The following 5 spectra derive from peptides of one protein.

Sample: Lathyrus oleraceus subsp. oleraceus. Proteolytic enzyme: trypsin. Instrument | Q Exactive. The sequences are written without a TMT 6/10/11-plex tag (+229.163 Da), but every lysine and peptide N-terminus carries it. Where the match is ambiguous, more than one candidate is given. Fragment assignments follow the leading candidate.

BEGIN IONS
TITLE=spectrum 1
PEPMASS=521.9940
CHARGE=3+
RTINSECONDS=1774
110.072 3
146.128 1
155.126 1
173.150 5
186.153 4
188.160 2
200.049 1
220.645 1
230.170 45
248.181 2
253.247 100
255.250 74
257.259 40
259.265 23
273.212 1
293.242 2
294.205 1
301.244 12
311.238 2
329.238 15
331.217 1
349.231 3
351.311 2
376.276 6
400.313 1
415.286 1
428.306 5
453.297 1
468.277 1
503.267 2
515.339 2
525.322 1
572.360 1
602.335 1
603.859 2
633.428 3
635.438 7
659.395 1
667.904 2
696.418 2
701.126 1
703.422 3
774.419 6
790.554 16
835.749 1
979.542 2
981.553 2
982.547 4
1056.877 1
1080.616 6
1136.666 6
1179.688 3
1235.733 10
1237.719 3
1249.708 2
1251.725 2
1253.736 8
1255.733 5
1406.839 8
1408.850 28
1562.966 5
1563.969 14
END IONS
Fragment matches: 376.276 (y1 +K); 790.554 (y3 +GK); 453.297 (y4^2 +D); 525.322 (y6^2 +GS); 1136.666 (y7 +S); 1235.733 (y8 +V); 329.238 (b1 +V); 428.306 (b2 +V); 515.339 (b3 +S); 572.360 (b4 +G); 659.395 (b5 +S); 774.419 (b6 +D); 301.244 (a1); 400.313 (a2); 1563.969 (precursor); 230.170 (cleaved tag)
Best match: VVSGSDGKK (near certain, 99%)

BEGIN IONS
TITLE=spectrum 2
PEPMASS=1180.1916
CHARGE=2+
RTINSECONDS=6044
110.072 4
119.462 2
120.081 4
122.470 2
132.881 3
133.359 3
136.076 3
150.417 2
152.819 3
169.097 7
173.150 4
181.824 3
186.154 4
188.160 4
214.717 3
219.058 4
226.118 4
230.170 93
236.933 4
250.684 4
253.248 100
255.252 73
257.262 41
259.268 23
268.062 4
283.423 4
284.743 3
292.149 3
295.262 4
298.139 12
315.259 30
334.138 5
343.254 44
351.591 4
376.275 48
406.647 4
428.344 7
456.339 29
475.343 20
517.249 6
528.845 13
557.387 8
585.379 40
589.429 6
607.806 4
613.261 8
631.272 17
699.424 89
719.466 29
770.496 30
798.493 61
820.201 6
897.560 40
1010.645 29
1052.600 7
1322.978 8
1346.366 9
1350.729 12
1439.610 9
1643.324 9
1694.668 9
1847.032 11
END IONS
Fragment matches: 376.275 (y1 +K); 475.343 (y2 +V); 719.466 (y4 +ML); 1052.600 (y7 +FAD); 343.254 (b1 +I); 456.339 (b2 +L); 585.379 (b3 +E); 699.424 (b4 +N); 798.493 (b5 +V); 897.560 (b6 +V); 1010.645 (b7 +L); 315.259 (a1); 428.344 (a2); 557.387 (a3); 770.496 (a5); 169.097 (int(PA)); 298.139 (int(PAE)); 334.138 (int(FAD)); 631.272 (int(PAEFAD)); 120.081 (F immonium); 230.170 (cleaved tag)
Best match: ILENVVLPAEFADMLVK (near certain, 99%)

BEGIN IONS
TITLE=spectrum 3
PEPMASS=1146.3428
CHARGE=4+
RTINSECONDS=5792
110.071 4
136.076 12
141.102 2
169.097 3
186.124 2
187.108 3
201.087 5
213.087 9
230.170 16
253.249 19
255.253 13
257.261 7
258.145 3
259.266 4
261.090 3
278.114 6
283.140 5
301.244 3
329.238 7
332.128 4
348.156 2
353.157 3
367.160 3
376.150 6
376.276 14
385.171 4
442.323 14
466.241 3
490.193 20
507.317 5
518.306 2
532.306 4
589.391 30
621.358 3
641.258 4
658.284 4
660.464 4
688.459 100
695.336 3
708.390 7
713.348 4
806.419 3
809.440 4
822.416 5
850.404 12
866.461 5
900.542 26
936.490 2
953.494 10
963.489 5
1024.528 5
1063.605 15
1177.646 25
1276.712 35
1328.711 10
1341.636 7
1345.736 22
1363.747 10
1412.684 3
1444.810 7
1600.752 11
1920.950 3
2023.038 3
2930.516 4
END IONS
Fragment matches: 376.276 (y1 +K); 507.317 (y2 +M); 621.358 (y3 +N); 708.390 (y4 +S); 809.440 (y5 +T); 866.461 (y6 +G); 953.494 (y7 +S); 1024.528 (y8 +A); 1341.636 (y11 +GME); 1412.684 (y12 +A); 1600.752 (y14 +ST); 329.238 (b1 +V); 442.323 (b2 +I); 589.391 (b3 +F); 688.459 (b4 +V); 900.542 (b6 +PD); 1063.605 (b7 +Y); 1177.646 (b8 +N); 1276.712 (b9 +V); 1363.747 (b10 +S); 1345.736 (b10-H2O); 1444.810 (b11-H2O); 301.244 (a1); 660.464 (a4); 141.102 (int(PA-CO)); 169.097 (int(PA)); 187.108 (int(VS)); 201.087 (int(AE)); 213.087 (int(PD)); 258.145 (int(SVA)); 261.090 (int(EM)); 278.114 (int(YN)); 332.128 (int(AEM)); 353.157 (int(SQH)); 376.150 (int(PDY)); 385.171 (int(PASE)); 466.241 (int(LSQH)); 490.193 (int(PDYN)); 110.071 (H immonium); 136.076 (Y immonium); 230.170 (cleaved tag)
Best match: VIFVPDYNVSVAEMLIPASELSQHISTAGMEASGTSNMK (near certain, 99%)

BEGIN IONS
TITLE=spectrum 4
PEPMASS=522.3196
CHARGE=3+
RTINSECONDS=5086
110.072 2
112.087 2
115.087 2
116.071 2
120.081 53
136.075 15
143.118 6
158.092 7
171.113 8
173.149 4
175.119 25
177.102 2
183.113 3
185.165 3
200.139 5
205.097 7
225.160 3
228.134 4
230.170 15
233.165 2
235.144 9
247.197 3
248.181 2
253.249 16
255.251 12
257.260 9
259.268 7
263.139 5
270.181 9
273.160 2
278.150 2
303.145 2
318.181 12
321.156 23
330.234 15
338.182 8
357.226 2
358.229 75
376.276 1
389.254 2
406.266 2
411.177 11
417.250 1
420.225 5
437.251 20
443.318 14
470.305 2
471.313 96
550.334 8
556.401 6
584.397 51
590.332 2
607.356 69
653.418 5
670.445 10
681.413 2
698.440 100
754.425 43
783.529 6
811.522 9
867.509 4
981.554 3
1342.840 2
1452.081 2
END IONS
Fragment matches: 175.119 (y1 +R); 338.182 (y2 +Y); 437.251 (y3 +V); 550.334 (y4 +I); 607.356 (y5 +G); 754.425 (y6 +F); 867.509 (y7 +I); 981.554 (y8 +N); 358.229 (b1 +Q); 471.313 (b2 +L); 584.397 (b3 +L); 698.440 (b4 +N); 811.522 (b5 +I); 158.092 (y1-NH3); 321.156 (y2-NH3); 420.225 (y3-NH3); 590.332 (y5-NH3); 681.413 (b4-NH3); 330.234 (a1); 443.318 (a2); 556.401 (a3); 670.445 (a4); 783.529 (a5); 143.118 (int(GI-CO)); 171.113 (int(GI)); 177.102 (int(FG-CO)); 200.139 (int(LN-CO)); 205.097 (int(FG)); 228.134 (int(LN)); 235.144 (int(VY-CO)); 263.139 (int(VY)); 270.181 (int(GIV)); 318.181 (int(IFG)); 417.250 (int(FGIV)); 112.087 (R-NH3 immonium); 120.081 (F immonium); 136.075 (Y immonium); 230.170 (cleaved tag)
Best match: QLLNIFGIVYR (near certain, 99%)

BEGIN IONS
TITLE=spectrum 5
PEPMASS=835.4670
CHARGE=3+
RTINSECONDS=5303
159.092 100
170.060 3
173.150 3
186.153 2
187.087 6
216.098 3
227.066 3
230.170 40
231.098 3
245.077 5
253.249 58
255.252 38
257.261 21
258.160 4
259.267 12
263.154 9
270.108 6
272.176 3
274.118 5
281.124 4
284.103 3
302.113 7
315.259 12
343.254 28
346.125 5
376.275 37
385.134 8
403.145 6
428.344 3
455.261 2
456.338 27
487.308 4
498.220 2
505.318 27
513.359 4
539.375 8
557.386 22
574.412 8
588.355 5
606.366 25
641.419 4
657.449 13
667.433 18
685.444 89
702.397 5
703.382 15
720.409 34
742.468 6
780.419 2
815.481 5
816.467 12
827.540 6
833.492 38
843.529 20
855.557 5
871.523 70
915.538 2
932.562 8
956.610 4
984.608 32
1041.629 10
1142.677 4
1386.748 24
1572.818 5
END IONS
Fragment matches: 376.275 (y1 +K); 505.318 (y2 +E); 606.366 (y3 +T); 720.409 (y4 +N); 833.492 (y5 +L); 932.562 (y6 +V); 343.254 (b1 +I); 456.338 (b2 +I); 557.386 (b3 +T); 685.444 (b4 +Q); 871.523 (b5 +W); 984.608 (b6 +I); 1041.629 (b7 +G); 1142.677 (b8 +T); 1386.748 (b10 +ED); 1572.818 (b11 +W); 487.308 (y2-H2O); 588.355 (y3-H2O); 702.397 (y4-H2O); 703.382 (y4-NH3); 815.481 (y5-H2O); 816.467 (y5-NH3); 915.538 (y6-NH3); 539.375 (b3-H2O); 667.433 (b4-H2O); 315.259 (a1); 428.344 (a2); 657.449 (a4); 843.529 (a5); 956.610 (a6); 216.098 (int(NT)); 227.066 (int(ED-H2O)); 231.098 (int(TE)); 245.077 (int(ED)); 274.118 (int(DW-CO)); 302.113 (int(DW)); 346.125 (int(TED)); 403.145 (int(GTED)); 159.092 (W immonium); 230.170 (cleaved tag)
Best match: IITQWIGTEDWVLNTEK (near certain, 99%)

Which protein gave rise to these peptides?
Alpha-1,4 glucan phosphorylase (KIW84_011729, A0A9D5BFS4, Pisum sativum).

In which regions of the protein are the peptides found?
VVSGSDGKK (276-284), ILENVVLPAEFADMLVK (502-518), IITQWIGTEDWVLNTEK (658-674), QLLNIFGIVYR (733-743), VIFVPDYNVSVAEMLIPASELSQHISTAGMEASGTSNMK (803-841).

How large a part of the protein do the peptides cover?
The peptides cover 93 of the 995 residues, i.e. 9%.